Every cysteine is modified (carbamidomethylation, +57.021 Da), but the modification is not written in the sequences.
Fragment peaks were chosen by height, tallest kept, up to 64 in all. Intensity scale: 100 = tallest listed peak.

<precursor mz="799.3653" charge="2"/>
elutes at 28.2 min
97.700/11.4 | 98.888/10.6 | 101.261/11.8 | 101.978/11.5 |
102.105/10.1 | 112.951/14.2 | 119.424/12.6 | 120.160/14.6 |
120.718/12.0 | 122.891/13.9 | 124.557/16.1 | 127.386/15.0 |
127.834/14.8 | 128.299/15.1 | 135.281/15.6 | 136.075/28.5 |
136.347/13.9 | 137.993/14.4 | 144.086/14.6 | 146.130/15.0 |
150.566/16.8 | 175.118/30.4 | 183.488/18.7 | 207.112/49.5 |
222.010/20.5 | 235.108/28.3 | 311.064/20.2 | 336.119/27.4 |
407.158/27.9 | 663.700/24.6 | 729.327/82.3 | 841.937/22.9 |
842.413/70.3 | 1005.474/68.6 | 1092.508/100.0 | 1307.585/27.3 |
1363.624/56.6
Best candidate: AYGDVSYLSNSEHR
Probability correct: 99%
Mods: none | Molecular formula: C68H100N20O25 | Error: -0.5 ppm | Share of listed intensity explained: 58% | Observed mass: 1596.716 Da
Marked peaks: Y immonium = 136.075, y1 = 175.118, a2 = 207.112, b2 = 235.108, internal-YGD = 336.119, b4 = 407.158, y6 = 729.327, y7 = 842.413, y8 = 1005.474, y9 = 1092.508, y12 = 1363.624

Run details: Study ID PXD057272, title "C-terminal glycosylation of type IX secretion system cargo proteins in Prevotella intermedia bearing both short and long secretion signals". Species of origin: Prevotella intermedia ATCC 25611 = DSM 20706. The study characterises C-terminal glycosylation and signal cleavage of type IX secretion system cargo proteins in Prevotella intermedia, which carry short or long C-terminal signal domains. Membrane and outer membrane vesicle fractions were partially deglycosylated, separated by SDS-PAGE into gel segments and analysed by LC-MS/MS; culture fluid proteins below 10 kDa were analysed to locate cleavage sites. Protease: trypsin. MS used: Orbitrap Fusion Lumos.